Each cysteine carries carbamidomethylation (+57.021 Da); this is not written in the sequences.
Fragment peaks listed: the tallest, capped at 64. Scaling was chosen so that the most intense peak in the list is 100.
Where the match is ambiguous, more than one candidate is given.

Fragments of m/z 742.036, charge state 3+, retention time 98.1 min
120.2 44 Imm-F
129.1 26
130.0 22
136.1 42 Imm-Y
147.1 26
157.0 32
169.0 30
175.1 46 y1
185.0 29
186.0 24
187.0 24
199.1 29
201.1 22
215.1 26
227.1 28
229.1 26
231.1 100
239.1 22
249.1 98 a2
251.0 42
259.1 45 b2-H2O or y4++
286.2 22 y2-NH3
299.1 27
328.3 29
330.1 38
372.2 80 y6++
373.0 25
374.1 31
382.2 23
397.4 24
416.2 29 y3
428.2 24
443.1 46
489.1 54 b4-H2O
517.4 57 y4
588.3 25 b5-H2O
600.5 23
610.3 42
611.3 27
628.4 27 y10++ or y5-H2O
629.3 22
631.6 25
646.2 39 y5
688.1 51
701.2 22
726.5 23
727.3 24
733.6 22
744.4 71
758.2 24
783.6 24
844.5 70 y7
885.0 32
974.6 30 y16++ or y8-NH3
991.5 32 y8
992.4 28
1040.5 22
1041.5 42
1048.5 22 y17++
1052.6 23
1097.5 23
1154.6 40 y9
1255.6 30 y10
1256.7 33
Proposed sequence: EFDDVILHTYFTPETLQR
Match confidence: 99%
Chemical formula: C102H150N24O32 | Explained intensity: 38% | Cleavages seen: 10 of 17 | Precursor neutral mass: 2223.086 Da | Order not shown by the fragments: F2-H8, L16-Q17

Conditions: Source organism: Mycolicibacterium smegmatis. Cells grown in 7H9 to OD600 0.8, lysed by lysozyme, bead-beating and sonication; proteins run briefly on SDS-PAGE, in-gel trypsin digestion; nanoLC on Orbitrap Fusion, HCD, label-free. Sample details: material: whole cells; medium: Middlebrook 7H9; time: mid-exponential phase (OD600 0.8); genotype: nagA deletion mutant. Enzymatic digestion was performed using trypsin. The experiment used Orbitrap Fusion as its mass spectrometer. Fragments were measured at unit resolution, so match them within 0.5 m/z.